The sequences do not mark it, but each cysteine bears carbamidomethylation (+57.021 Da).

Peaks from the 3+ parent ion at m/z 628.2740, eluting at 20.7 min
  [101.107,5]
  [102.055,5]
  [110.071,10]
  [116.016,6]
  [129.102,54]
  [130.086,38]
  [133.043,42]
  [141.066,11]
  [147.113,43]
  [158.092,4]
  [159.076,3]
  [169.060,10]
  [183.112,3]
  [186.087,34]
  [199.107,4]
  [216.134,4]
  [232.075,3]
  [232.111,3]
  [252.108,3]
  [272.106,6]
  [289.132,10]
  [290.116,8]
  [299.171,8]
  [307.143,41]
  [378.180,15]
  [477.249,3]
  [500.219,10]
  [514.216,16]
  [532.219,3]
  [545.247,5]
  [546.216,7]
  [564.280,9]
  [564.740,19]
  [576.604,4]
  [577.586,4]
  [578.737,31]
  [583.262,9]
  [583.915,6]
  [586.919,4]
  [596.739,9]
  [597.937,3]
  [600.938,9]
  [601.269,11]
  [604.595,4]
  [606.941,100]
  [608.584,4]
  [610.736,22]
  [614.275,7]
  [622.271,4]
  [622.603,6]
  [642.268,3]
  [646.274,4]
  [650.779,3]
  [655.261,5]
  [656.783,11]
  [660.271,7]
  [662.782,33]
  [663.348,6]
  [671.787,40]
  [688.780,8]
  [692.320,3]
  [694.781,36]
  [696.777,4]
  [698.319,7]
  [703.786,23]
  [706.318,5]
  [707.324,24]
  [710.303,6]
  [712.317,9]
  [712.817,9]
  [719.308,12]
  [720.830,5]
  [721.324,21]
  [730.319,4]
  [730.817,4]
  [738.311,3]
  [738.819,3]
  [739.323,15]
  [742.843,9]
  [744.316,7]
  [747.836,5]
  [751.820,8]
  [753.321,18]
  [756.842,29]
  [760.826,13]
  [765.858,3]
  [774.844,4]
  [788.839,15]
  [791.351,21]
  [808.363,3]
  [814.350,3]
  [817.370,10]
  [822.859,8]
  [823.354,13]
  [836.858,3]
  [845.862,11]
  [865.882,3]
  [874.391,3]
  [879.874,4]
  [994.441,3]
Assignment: ANLM[+15.9949]HNLGGEEVSVACK and a calcium ion in place of two protons (+37.947 Da), position not fixed by the fragments
Probability: 90%
From protein: Alpha-2-HS-glycoprotein (Ahsg, P29699); Position in protein: 232-248; Species: Mus musculus; Neutral mass: 1881.800 Da
Annotated peaks: 101.11 imm K, 102.06 imm E, 110.07 imm H, 129.10 y1-H2O, 130.09 y1-NH3, 133.04 imm C(cam), 147.11 y1, 158.09 a2, 169.06 b2-NH3, 186.09 b2, 289.13 y2-H2O, 290.12 y2-NH3, 299.17 b3, 307.14 y2, 378.18 y3, 477.25 y4, 546.22 b10^2, 564.28 y5, 583.26 b5, 604.60 y16^3, 606.94 prec-CH4SO^3, 610.74 b11^2, 622.27 prec-H2O^3, 622.60 prec-NH3^3, 642.27 y12-NH3^2, 650.78 y12^2, 660.27 b12^2, 663.35 y6, 694.78 b13-H2O^2, 703.79 b13^2, 710.30 y13-H2O^2, 719.31 y13^2, 744.32 b14-H2O^2, 753.32 b14^2, 788.84 b15^2

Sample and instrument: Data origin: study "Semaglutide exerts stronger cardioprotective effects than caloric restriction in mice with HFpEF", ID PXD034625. Sample source (organism): Mus musculus. Experimental condition: material: blood plasma. Proteins were digested with trypsin. MS2 fragmentation method: HCD.